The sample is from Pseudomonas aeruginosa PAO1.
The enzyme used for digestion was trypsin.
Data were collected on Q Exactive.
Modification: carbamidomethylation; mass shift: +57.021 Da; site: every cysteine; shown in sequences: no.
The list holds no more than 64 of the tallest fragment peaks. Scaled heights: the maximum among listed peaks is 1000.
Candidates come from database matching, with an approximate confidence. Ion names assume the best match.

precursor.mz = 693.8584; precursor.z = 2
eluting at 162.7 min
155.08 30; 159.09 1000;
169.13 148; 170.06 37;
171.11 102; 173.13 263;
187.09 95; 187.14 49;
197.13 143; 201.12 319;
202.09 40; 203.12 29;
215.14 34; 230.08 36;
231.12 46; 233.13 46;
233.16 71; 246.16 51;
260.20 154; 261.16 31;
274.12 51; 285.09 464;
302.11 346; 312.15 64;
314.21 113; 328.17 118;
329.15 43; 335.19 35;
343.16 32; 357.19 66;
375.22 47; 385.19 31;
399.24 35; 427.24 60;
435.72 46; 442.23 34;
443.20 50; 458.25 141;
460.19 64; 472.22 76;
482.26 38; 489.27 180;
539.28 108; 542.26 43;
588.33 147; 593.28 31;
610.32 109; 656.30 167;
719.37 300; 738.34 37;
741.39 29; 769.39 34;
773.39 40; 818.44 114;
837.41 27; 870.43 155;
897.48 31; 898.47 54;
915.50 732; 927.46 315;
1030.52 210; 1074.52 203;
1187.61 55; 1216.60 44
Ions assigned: 260.20: y2 +LK; 375.22: y3 +D; 489.27: y4 +N; 588.33: y5 +V; 719.37: y6 +M; 818.44: y7 +V; 915.50: y8 +P; 458.25: y8(2+); 1030.52: y9 +D; 1216.60: y10 +W; 171.11: b2 +GL; 357.19: b3 +W; 472.22: b4 +D; 897.48: y8-H2O; 898.47: y8-NH3; 169.13: internal-PV-CO; 197.13: internal-PV; 203.12: internal-VM-CO; 230.08: internal-ND; 231.12: internal-VM; 274.12: internal-WD-CO; 302.11: internal-WD; 312.15: internal-DPV; 328.17: internal-PVM; 329.15: internal-VND; 343.16: internal-NDL; 427.24: internal-PVMV; 442.23: internal-VNDL; 443.20: internal-DPVM; 460.19: internal-MVND; 656.30: internal-PVMVND; 159.09: W immonium
Peptide matches: {"GLWDPVMVNDLK": "confident"}
Chemical formula: C63H99N15O18S; Theoretical neutral mass: 1385.7013 Da; Precursor error: +0.7 ppm; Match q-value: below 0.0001; Protein match: Ribonucleoside-diphosphate reductase (nrdA, Q9I4I1); Precursor neutral mass: 1385.702 Da; Residues whose order the peaks leave open: G1-L2, L11-K12